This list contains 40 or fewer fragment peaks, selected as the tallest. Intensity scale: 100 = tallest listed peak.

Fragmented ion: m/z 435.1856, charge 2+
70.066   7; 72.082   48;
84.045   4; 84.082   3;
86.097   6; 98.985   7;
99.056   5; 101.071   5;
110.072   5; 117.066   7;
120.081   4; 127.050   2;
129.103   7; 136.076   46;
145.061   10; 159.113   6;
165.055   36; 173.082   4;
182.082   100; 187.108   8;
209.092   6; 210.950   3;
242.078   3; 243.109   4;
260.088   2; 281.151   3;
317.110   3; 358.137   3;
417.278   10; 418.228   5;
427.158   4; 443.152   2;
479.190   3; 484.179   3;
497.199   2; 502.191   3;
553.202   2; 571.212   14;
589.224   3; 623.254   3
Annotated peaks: y1+ +Y at 182.082; y2+ +V at 281.151; b2+ +GS at 145.061; b3+ +D at 260.088; b4+ +G at 317.110; b6+ +GQ at 502.191; b7+ +S at 589.224; b2-H2O+ at 127.050; b3-H2O+ at 242.078; b6-H2O+ at 484.179; b7-H2O+ at 571.212; a2+ at 117.066; internal-SV-CO at 159.113; internal-SV at 187.108; internal-GGQ at 243.109; internal-DGGQ at 358.137; imm. V at 72.082; imm. Q-NH3 at 84.045; imm. Q at 101.071; imm. Y at 136.076
Top candidate: GSDGGQSVY
Estimated confidence: very strong
Lower-ranked matches: none found
Theoretical neutral mass: 868.3563 Da
Precursor error: +0.4 ppm
Intensity explained: 69%
Backbone bonds with an ion: 6 of 8
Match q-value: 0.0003
Organism: Homo sapiens
Residues the ladder does not order: G1-S2, G5-Q6

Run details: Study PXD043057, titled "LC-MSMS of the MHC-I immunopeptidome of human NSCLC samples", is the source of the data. The analysed material came from Homo sapiens. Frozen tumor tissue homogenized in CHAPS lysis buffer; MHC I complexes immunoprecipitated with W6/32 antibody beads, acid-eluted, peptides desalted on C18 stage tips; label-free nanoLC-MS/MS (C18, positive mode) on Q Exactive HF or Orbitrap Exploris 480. Conditions of this sample: material: lung tumor tissue; clinical group: non-small cell lung carcinoma; extract: MHC class I immunoprecipitation (W6/32), eluted peptides. The experiment did not involve protease digestion of the sample.